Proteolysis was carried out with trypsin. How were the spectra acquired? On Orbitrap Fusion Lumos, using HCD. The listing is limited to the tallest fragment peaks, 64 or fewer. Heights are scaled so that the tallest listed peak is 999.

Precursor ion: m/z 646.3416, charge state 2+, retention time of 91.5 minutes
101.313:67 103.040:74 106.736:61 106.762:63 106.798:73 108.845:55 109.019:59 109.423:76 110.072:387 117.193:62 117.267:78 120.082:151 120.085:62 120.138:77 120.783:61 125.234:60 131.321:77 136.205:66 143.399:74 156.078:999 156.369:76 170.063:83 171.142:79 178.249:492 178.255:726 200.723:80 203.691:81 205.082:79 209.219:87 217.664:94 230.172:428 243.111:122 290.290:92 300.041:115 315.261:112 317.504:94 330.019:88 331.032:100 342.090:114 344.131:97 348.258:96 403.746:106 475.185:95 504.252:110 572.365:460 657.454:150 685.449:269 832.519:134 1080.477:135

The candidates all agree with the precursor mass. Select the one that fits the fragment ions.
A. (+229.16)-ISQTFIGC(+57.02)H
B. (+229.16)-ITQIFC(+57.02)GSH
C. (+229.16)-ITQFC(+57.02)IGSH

It is B, (+229.16)-ITQIFC(+57.02)GSH.

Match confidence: firm, 99%
Fragment matches: imm. H 110.072 | imm. F 120.082 | y1 156.078 | cleaved tag 230.172 | y2 243.111 | a1 315.261 | b3 572.365 | a4 657.454 | b4 685.449 | b5 832.519